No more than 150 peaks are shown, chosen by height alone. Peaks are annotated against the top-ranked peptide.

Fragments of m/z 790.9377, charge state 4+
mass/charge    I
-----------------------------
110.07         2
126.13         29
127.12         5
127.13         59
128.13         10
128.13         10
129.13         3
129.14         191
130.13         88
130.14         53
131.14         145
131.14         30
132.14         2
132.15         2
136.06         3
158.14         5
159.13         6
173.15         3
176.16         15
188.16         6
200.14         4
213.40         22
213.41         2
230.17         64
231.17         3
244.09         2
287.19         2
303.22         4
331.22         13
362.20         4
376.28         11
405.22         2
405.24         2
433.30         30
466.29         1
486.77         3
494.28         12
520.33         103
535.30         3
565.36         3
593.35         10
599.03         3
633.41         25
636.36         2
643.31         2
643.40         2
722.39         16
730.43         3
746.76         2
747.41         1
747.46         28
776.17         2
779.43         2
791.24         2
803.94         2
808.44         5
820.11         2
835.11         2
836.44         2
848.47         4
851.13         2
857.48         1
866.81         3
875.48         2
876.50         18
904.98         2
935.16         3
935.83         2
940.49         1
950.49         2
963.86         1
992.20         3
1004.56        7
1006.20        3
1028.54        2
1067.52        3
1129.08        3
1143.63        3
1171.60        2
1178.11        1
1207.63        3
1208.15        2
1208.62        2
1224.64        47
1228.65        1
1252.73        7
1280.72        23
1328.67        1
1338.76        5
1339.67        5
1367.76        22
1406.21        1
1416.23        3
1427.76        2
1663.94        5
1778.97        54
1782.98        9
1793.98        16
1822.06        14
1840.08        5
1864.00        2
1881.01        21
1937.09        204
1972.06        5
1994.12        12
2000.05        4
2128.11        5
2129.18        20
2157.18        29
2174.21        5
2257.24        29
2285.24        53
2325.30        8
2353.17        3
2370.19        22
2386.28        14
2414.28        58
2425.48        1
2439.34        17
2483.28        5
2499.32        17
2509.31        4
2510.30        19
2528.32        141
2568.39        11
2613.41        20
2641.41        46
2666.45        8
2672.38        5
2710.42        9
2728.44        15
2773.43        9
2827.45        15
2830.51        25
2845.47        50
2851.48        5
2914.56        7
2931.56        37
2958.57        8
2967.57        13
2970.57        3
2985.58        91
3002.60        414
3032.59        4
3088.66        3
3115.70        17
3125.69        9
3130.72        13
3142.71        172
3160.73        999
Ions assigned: y_1 376.28, y_2 433.30, y_3 520.33, y_4 633.41, y_5 747.46, y_6 876.50, y_7 1004.56, y_9 1224.64, y_10 1339.67, y_12 1793.98, y_13 1881.01, y_14+++ 746.76, y_15 2325.30, y_16 2439.34, y_17 2568.39, y_19 2830.51, b_1 331.22, b_2 494.28, b_3 593.35, b_4 722.39, b_5 836.44, b_7 1280.72, b_8 1367.76, b_10 1822.06, b_11 1937.09, b_12 1994.12, b_13 2157.18, b_14 2285.24, b_15 2414.28, b_15++ 1207.63, b_16 2528.32, b_17 2641.41, b_18 2728.44, y_5-NH3 730.43, y_13-NH3 1864.00, b_16-H2O 2510.30, b_18-H2O 2710.42, a_1 303.22, a_2 466.29, a_3 565.36, a_5 808.44, a_7 1252.73, a_13 2129.18, a_14 2257.24, a_15 2386.28, a_17 2613.41, precursor 3160.73, whole tag 230.17, tag reporter 126.13, tag reporter 127.12, tag reporter 127.13, tag reporter 128.13, tag reporter 128.13, tag reporter 129.13, tag reporter 129.14, tag reporter 130.13, tag reporter 130.14, tag reporter 131.14, tag reporter 131.14, tag reporter M+1 132.14, tag reporter M+1 132.15, whole tag M+1 231.17
Suggested sequence: [TMT6plex]-TYVENSK[TMT6plex]SPK[TMT6plex]DGYQENISGK[TMT6plex], 99%
Mods: a TMT 6/10/11-plex tag on the N-terminus, a TMT 6/10/11-plex tag on K7, a TMT 6/10/11-plex tag on K10 and a TMT 6/10/11-plex tag on K20
Elemental formula: C128[13C]16H230N30[15N]4O44
Precursor mass error: -0.2 ppm
Bond coverage: 18 of 19
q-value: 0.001
Protein match: Sciellin (SCEL, O95171)
Residues: 583-602
Organism: Homo sapiens
Order taken from the database: P9-K10

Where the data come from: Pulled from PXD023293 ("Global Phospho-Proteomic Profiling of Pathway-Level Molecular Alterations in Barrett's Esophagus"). Sampled organism(s): Homo sapiens. Experimental condition: material: esophageal biopsy; multiplexed: Barrett's esophagus, paired adjacent normal and non-Barrett's control biopsies. The enzyme used for digestion was trypsin. Instrument = Q Exactive HF-X. The peak lists were processed by MaxQuant, which moves fragments of known charge to their 1+ m/z.